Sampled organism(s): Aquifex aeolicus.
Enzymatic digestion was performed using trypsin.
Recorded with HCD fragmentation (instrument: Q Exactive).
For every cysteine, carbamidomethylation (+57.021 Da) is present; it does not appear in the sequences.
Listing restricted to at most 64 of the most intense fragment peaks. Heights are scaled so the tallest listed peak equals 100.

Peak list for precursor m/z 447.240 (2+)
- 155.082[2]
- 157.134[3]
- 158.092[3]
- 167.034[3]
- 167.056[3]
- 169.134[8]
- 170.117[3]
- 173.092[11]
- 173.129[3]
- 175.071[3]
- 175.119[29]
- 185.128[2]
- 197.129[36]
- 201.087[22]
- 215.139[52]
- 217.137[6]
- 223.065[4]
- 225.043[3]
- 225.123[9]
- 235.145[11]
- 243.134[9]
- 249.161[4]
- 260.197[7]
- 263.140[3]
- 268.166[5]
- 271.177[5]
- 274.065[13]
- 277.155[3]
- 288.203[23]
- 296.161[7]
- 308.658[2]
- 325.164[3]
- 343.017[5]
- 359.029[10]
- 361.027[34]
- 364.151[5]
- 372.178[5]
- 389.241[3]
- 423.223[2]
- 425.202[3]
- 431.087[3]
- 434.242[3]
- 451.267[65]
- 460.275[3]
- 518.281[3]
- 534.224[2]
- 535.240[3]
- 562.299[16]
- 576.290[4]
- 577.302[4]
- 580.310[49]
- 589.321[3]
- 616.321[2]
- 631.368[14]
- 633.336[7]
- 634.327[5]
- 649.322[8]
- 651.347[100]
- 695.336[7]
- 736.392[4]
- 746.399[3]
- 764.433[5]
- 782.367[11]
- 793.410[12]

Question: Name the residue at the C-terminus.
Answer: Arginine, symbol R.

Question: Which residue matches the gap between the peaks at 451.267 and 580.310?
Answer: The distance between the peaks is 129.043, which fits the residue mass of glutamate (E), 129.043.

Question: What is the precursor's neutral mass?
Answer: Using (m/z − 1.00728) × 2, the mass is 892.465 Da.

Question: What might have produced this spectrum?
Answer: ELAEYIR
Match probability: 0.99
Runners-up: none found

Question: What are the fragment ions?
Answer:
157.13	int. LA-CO
158.09	y1-NH3
173.09	int. AE-CO
175.12	y1
185.13	int. LA
201.09	int. AE
215.14	a2
225.12	b2-H2O
243.13	b2
249.16	int. YI-CO
271.18	y2-NH3
277.16	int. YI
288.20	y2
296.16	b3-H2O
364.15	int. AEY
425.20	b4-H2O
434.24	y3-NH3
451.27	y3
562.30	y4-H2O
580.31	y4
633.34	y5-H2O
651.35	y5
764.43	y6